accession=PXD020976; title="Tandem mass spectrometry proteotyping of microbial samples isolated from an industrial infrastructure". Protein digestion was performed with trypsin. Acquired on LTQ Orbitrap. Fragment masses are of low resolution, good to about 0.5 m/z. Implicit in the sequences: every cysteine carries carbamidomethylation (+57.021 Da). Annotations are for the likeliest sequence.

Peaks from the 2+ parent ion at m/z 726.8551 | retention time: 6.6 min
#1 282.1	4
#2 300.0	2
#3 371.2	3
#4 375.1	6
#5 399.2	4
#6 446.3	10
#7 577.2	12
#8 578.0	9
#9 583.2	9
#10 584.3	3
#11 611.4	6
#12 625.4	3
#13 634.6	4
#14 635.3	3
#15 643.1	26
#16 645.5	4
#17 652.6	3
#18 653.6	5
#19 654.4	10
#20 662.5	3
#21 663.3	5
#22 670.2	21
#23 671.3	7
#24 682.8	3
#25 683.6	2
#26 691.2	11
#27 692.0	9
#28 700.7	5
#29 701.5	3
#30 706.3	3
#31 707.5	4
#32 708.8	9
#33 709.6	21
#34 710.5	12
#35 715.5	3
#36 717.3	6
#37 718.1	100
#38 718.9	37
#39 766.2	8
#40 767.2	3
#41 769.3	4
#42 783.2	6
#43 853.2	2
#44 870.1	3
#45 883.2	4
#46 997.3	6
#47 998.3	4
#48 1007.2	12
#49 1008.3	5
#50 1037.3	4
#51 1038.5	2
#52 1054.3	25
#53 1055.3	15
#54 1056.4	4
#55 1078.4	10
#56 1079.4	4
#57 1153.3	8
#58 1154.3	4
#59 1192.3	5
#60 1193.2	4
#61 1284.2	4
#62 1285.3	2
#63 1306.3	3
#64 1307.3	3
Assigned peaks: 375.1 (y3), 446.3 (y4), 583.2 (y5), 670.2 (y6), 769.3 (y7), 883.2 (y8), 997.3 (y9), 1054.3 (y10), 1153.3 (y11), 577.2 (y11^2), 643.1 (y12^2), 691.2 (y13^2), 300.0 (b3), 399.2 (b4), 783.2 (b8), 870.1 (b9), 1007.2 (b10), 1078.4 (b11), 1192.3 (b12), 1306.3 (b13), 1037.3 (y10-NH3), 282.1 (b3-H2O), 766.2 (b8-NH3), 853.2 (b9-NH3), 371.2 (a4), 718.1 (precursor-H2O^2), 584.3 (y5 isotope), 671.3 (y6 isotope), 767.2 (b8-NH3 isotope), 998.3 (y9 isotope), 1008.3 (b10 isotope), 1038.5 (y10-NH3 isotope), 1055.3 (y10 isotope), 1079.4 (b11 isotope), 1154.3 (y11 isotope), 1193.2 (b12 isotope), 1307.3 (b13 isotope)
Proposed peptide: APMVGNNVSHANNK (confidence 0.99)
Theoretical neutral mass: 1451.6939 Da
Precursor error: +1.2 ppm
Explained intensity: 66%
Protein: Large ribosomal subunit protein bL28 (rpmB, B2UAP1)
Position in protein: 11-24